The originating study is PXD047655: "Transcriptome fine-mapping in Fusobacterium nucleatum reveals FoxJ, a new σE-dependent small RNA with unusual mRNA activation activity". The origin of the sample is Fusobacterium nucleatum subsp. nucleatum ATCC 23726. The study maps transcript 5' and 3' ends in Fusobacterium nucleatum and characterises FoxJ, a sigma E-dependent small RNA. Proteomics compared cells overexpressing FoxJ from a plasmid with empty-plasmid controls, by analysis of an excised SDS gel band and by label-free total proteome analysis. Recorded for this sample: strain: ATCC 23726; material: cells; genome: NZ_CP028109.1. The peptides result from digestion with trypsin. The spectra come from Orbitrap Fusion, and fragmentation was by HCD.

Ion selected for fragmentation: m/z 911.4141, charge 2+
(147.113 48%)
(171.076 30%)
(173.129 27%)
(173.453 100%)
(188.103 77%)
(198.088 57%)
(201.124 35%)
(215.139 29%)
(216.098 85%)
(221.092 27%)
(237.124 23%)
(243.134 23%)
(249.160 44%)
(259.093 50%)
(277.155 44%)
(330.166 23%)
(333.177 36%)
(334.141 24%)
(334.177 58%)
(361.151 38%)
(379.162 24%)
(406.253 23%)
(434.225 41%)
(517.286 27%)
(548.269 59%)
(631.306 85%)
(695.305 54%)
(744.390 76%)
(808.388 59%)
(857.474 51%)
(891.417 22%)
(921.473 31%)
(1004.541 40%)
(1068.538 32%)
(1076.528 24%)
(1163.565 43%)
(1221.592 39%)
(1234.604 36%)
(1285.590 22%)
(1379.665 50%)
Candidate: NTYGTGC[+57.0215]FLLM[+15.9949]NTGEK - 0.99
PTMs: carbamidomethylation on C7 and oxidation on M11; Elemental formula: C77H120N20O27S2; Theoretical neutral mass: 1820.8073 Da; Backbone bonds with an ion: 11 of 15; Precursor neutral mass: 1820.814 Da
Peak assignments:
- y1, 147.11
- a2, 188.10
- b2-H2O, 198.09
- b2, 216.10
- y3, 333.18
- b3-H2O, 361.15
- b3, 379.16
- y4, 434.23
- y5, 548.27
- y6-CH4SO, 631.31
- y6, 695.31
- y7-CH4SO, 744.39
- y7, 808.39
- y8-CH4SO, 857.47
- y8, 921.47
- y9-CH4SO, 1004.54
- y9, 1068.54
- y11-CH4SO, 1221.59
- y11, 1285.59
- y13-CH4SO, 1379.67